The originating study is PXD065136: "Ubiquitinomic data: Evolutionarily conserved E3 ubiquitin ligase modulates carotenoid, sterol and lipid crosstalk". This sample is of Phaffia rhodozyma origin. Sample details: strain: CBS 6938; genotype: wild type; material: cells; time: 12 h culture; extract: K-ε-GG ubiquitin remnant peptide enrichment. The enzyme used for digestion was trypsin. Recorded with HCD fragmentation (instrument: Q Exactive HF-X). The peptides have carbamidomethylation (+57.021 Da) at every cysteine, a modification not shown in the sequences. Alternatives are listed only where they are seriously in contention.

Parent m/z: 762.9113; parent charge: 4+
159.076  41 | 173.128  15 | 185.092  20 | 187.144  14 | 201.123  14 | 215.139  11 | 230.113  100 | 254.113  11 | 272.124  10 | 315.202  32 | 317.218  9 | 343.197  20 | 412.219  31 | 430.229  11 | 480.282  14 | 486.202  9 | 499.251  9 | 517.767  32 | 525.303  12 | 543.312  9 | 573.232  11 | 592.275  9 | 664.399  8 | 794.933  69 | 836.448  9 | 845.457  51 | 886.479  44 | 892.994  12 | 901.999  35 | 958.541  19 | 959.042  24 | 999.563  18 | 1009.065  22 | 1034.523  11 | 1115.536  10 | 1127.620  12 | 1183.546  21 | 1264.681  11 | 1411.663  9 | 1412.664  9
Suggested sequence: TGAISISPSSMTLLTPNLHQLPTAHYGLK (almost certain, 99%)
Error: +1.5 ppm; Matched intensity: 85%; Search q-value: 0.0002; Protein: Lysine--tRNA ligase (A0A0F7SKV8); Neutral mass: 3047.616 Da; Stretches of unproven order: T1-G2, S7-M11, P16-L18, P22-H25, G27-K29
Annotated peaks: b2 at 159.076, internal-IS-CO at 173.128, internal-SP at 185.092, internal-TL-CO at 187.144, internal-IS at 201.123, internal-TL at 215.139, b3 at 230.113, internal-SPS-H2O at 254.113, internal-SPS at 272.124, a4 at 315.202, y3 at 317.218, b4 at 343.197, b5-H2O at 412.219, b5 at 430.229, y4 at 480.282, b6-H2O at 525.303, b6 at 543.312, y14^2 at 794.933, y15-H2O^2 at 836.448, y15^2 at 845.457, y8 at 886.479, y16-H2O^2 at 892.994, y16^2 at 901.999, y17^2 at 958.541, y17^2 iso1 at 959.042, y9 at 999.563, y18^2 at 1009.065, b12-H2O at 1115.536, y10 at 1127.620, y11 at 1264.681